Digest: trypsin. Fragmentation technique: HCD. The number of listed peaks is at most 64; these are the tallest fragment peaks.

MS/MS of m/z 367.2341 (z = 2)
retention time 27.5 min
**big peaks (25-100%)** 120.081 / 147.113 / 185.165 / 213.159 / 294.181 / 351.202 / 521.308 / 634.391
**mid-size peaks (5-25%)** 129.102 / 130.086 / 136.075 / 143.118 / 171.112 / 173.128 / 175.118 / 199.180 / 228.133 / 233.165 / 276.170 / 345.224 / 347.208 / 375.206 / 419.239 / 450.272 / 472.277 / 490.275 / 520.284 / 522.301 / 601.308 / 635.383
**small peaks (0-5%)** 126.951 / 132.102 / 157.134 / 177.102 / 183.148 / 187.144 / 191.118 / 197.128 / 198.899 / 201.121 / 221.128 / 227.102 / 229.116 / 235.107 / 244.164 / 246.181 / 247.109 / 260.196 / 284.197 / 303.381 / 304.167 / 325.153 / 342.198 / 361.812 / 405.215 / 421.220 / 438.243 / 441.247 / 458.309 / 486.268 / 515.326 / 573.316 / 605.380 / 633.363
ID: VLAVGFK 0.99
Mods: none
Elemental formula: C36H60N8O8
Error: +0.3 ppm
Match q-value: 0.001
Precursor neutral mass: 732.454 Da
Order not shown by the fragments: none
Marked peaks: 120.081 = imm. F; 129.102 = y1-H2O; 130.086 = y1-NH3; 143.118 = internal AV-CO; 147.113 = y1; 171.112 = internal AV; 185.165 = a2; 213.159 = b2; 228.133 = internal AVG; 276.170 = y2-H2O; 284.197 = b3; 294.181 = y2; 304.167 = internal VGF; 351.202 = y3; 450.272 = y4; 521.308 = y5; 634.391 = y6